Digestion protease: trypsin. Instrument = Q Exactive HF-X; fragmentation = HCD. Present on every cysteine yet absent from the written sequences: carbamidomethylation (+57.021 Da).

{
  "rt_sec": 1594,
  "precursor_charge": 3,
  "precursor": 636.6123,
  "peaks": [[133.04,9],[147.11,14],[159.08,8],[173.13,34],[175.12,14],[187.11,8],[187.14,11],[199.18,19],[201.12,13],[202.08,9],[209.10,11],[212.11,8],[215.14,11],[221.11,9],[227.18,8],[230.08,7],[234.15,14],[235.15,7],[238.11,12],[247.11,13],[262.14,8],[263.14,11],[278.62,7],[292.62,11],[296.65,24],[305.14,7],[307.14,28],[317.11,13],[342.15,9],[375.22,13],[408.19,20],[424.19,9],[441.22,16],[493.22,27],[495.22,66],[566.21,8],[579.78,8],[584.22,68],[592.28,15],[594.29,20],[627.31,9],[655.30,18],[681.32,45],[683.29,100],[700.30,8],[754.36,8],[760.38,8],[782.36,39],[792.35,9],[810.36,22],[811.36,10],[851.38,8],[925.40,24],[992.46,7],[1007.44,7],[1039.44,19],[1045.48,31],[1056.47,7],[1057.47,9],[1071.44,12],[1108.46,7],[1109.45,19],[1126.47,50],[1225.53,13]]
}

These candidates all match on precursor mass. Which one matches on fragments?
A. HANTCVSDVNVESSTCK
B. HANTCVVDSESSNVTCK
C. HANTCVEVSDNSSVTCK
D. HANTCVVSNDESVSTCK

Option D. Matches (b and y ions) = 12 for A, 12 for B, 12 for C and 18 for D.

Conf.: 99%
Ion assignments: [(683.29, "b6+"), (584.22, "b5+"), (495.22, "y4+"), (1126.47, "y10+"), (681.32, "y6+"), (782.36, "b7+"), (307.14, "y2+"), (925.40, "y8+"), (810.36, "y7+"), (594.29, "y5+"), (408.19, "y3+"), (1039.44, "y9+"), (1109.45, "y10-NH3+"), (655.30, "a6+"), (147.11, "y1+"), (1225.53, "y11+"), (317.11, "SND internal"), (209.10, "b2+"), (292.62, "b5++"), (792.35, "y7-H2O+"), (133.04, "imm. C(cam)"), (202.08, "SN internal"), (424.19, "b4+"), (342.15, "b6++"), (187.11, "VS internal"), (851.38, "b8-H2O+"), (754.36, "a7+"), (566.21, "b5-H2O+"), (1108.46, "y10-H2O+"), (305.14, "b3-H2O+"), (230.08, "ND internal")]